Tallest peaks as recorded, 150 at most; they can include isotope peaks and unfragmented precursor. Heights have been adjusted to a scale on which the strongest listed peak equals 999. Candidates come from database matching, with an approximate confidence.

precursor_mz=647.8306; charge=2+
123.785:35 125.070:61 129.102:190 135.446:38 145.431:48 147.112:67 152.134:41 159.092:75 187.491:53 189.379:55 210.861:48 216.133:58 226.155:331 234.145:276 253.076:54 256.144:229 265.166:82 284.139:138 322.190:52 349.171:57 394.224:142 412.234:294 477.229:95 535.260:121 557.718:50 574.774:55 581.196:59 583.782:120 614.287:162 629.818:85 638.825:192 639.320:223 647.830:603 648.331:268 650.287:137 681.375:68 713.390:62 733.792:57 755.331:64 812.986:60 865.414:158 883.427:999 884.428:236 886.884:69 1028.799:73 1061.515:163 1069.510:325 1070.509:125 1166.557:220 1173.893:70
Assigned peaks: 129.102 (y1-H2O); 147.112 (y1); 159.092 (immonium W); 216.133 (y2-H2O); 226.155 (b2); 234.145 (y2); 256.144 (internal-PW-CO); 284.139 (internal-PW); 349.171 (y3); 394.224 (b3-H2O); 412.234 (b3); 477.229 (y5); 535.260 (y10++); 574.774 (b11++); 583.782 (y11++); 614.287 (y6); 638.825 (precursor-H2O++); 639.320 (precursor-NH3++); 647.830 (precursor++); 648.331 (precursor++ isotope); 681.375 (b6); 865.414 (y9-H2O); 883.427 (y9); 884.428 (y9 isotope); 1061.515 (b10); 1069.510 (y10); 1070.509 (y10 isotope); 1166.557 (y11)
Putative IDs:
1. KPWPATHGADSK [0.99]
Mods: none | Theoretical neutral mass: 1293.6466 Da | Explained intensity: 82% | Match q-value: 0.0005 | Order not shown by the fragments: P4-T6, G8-A9

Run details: The digestion used trypsin. Analysis was carried out on Orbitrap Fusion.